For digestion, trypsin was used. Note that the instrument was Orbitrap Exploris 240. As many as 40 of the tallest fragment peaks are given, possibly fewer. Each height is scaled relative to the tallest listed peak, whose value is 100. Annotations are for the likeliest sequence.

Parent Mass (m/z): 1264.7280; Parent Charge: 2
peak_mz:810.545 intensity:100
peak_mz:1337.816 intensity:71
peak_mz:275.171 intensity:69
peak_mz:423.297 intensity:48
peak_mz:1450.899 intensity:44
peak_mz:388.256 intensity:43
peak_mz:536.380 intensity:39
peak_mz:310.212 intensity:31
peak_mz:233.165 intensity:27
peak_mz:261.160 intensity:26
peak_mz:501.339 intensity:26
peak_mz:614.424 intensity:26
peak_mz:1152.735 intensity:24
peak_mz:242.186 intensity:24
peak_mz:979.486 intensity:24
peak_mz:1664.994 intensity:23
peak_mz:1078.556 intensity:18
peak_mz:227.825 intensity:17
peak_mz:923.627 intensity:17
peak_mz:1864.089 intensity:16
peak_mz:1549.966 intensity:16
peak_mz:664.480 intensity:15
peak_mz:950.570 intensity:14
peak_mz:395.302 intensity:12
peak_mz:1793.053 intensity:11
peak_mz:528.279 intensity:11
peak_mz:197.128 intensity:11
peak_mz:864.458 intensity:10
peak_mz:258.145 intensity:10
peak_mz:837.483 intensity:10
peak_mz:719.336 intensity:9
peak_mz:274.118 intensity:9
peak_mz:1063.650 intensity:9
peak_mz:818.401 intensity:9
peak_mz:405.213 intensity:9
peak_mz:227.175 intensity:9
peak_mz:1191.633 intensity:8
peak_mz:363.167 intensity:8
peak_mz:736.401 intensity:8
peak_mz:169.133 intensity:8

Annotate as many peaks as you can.
275.171 y2 | 388.256 y3 | 501.339 y4 | 614.424 y5 | 810.545 y7 | 923.627 y8 | 1152.735 y10 | 1337.816 y12 | 1450.899 y13 | 1549.966 y14 | 1664.994 y15 | 1793.053 y16 | 1864.089 y17 | 261.160 b2 | 736.401 b7 | 864.458 b8 | 979.486 b9 | 1078.556 b10 | 1191.633 b11 | 258.145 y2-NH3 | 233.165 a2 | 169.133 internal PV-CO | 197.128 internal PV | 227.175 internal LL | 242.186 internal IK | 310.212 internal LPV | 363.167 internal GSFA | 405.213 internal LGSF | 423.297 internal LPVL | 536.380 internal PVLII | 664.480 internal PVLIIK

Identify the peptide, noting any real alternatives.
#1 FLLGSFAQDVLGQTQLPVLIIKQ (confidence 0.99)

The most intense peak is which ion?
That peak, m/z 810.545, is y7: the last 7 residues (PVLIIKQ), charge 1+.

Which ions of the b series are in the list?
b2, b7, b8, b9, b10 and b11.